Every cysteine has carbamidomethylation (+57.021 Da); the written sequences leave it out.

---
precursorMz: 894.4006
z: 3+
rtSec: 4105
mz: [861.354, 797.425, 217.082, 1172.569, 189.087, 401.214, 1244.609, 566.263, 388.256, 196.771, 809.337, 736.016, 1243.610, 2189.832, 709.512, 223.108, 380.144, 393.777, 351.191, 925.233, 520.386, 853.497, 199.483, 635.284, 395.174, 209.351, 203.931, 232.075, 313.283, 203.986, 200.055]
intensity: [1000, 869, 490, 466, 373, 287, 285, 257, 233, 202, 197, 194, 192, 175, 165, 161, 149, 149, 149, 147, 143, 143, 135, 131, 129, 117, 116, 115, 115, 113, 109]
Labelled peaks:
- a2, 189.09
- b2, 217.08
- b3, 380.14
- y3, 401.21
- y7, 797.43
- y10, 1172.57
- y11, 1243.61
- y11 iso1, 1244.61
Candidate: SEYSEIEEDEVQAPYDPNGKPER (90%)
PTMs: none; Formula: C114H169N29O46; Calculated mass: 2680.1776 Da; Error: +0.9 ppm; Intensity explained: 41%; Precursor neutral mass: 2680.180 Da; Stretches of unproven order: S1-E2, S4-Q12, P14-D16, P17-K20, P21-R23

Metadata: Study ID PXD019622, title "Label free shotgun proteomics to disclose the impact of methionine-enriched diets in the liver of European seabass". Sample organism: Dicentrarchus labrax. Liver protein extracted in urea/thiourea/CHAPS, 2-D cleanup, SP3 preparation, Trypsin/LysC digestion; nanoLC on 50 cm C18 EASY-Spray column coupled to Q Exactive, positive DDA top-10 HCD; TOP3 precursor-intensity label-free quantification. Conditions of this sample: material: liver; time: 85 days of feeding. The digesting enzyme was trypsin. Run on Q Exactive.